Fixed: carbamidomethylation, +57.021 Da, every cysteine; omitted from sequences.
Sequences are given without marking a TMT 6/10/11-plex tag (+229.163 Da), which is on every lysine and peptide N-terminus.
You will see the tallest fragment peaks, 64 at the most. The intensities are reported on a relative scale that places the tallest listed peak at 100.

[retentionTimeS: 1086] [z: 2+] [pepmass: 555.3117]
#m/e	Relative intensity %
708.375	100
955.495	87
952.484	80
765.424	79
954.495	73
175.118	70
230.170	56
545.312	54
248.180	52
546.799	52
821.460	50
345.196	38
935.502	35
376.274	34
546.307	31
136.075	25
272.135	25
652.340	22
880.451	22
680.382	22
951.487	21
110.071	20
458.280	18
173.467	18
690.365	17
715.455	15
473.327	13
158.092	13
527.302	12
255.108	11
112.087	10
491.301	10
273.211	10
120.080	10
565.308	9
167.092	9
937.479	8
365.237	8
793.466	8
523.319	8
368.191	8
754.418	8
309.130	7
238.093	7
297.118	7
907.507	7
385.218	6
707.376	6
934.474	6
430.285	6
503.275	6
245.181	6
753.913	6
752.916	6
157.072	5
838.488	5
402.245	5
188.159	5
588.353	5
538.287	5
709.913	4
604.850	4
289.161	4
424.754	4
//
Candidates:
#1 DLSYLNR: 99%
Elemental formula: C46[13C]4H81N12[15N]O15; Calculated mass: 1108.6080 Da; Precursor error: +0.8 ppm; Intensity explained: 56%; Cleavages seen: 6 of 6; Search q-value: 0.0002; From protein: Mitochondrial import inner membrane translocase subunit TIM50 (CTHT_0074700, G0SI68); Residues: 319-325; Order taken from the database: none
What each peak is:
mz,ion
708.38,b4
765.42,y6
175.12,y1
230.17,cleaved tag
545.31,b3
546.80,precursor-NH3(2+)
821.46,b5
345.20,b1
935.50,b6
546.31,precursor-H2O(2+)
136.08,Imm-Y
272.14,y2-NH3
652.34,y5
680.38,a4
458.28,b2
690.37,b4-H2O
158.09,y1-NH3
527.30,b3-H2O
112.09,Imm-R-NH3
565.31,y4
793.47,a5
907.51,a6
385.22,y3-NH3
430.29,a2
402.25,y3
289.16,y2

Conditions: The sample was taken from Thermochaetoides thermophila. Digestion: trypsin. Instrument = Q Exactive Plus; fragmentation = HCD.